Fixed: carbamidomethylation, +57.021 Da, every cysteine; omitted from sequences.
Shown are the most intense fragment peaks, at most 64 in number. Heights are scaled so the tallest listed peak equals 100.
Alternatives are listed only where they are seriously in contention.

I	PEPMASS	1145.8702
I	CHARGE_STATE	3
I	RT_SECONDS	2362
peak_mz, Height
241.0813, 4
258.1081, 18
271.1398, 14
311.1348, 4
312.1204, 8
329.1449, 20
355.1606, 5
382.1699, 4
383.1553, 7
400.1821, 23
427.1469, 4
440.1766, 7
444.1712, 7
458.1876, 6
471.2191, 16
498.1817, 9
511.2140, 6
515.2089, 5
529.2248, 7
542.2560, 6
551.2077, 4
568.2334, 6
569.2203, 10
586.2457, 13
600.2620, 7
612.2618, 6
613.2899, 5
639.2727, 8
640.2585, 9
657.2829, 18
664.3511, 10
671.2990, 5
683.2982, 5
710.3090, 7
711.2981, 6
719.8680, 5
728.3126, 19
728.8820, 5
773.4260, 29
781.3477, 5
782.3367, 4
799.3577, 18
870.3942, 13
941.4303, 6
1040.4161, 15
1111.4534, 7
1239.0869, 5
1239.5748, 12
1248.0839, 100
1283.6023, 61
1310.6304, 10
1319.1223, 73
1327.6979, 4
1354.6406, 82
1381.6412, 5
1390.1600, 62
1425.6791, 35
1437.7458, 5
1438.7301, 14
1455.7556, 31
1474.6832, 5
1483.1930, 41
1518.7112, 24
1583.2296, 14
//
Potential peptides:
#1 AAQEADAAAAAPSSYTSSQSDQPASAIDEEALRR (probable, 90%)
Mods: none
Chemical formula: C140H223N43O58
Calculated monoisotopic mass: 3434.5822 Da
Precursor error: +1.9 ppm
Intensity explained: 85%
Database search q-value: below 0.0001
Source protein: Small ribosomal subunit protein bS1 (rpsA, Q0RPU6)
Protein positions: 477-510
Measured neutral mass: 3434.589 Da
Ions assigned: 773.4260 y6, 1327.6979 y12, 664.3511 y12++, 1455.7556 y13, 1248.0839 y23++, 1283.6023 y24++, 1319.1223 y25++, 1354.6406 y26++, 1390.1600 y27++, 1425.6791 y28++, 1483.1930 y29++, 1518.7112 y30++, 1583.2296 y31++, 271.1398 b3, 400.1821 b4, 471.2191 b5, 586.2457 b6, 657.2829 b7, 799.3577 b9, 870.3942 b10, 941.4303 b11, 1437.7458 y13-H2O, 1438.7301 y13-NH3, 719.8680 y13-NH3++, 1239.0869 y23-H2O++, 1239.5748 y23-NH3++, 1381.6412 y27-NH3++, 1474.6832 y29-NH3++, 382.1699 b4-H2O, 383.1553 b4-NH3, 568.2334 b6-H2O, 569.2203 b6-NH3, 639.2727 b7-H2O, 640.2585 b7-NH3, 710.3090 b8-H2O, 711.2981 b8-NH3, 781.3477 b9-H2O, 782.3367 b9-NH3, 258.1081 int(QE), 311.1348 int(AQE-H2O), 329.1449 int(AQE), 444.1712 int(QEAD)

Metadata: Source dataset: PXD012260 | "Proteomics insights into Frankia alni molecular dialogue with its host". Derived from Frankia alni ACN14a. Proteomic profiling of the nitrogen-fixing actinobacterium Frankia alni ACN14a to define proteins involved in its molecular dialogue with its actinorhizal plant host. Sample conditions: strain: ACN14a. The proteins were cleaved with trypsin. These spectra were measured on Q Exactive.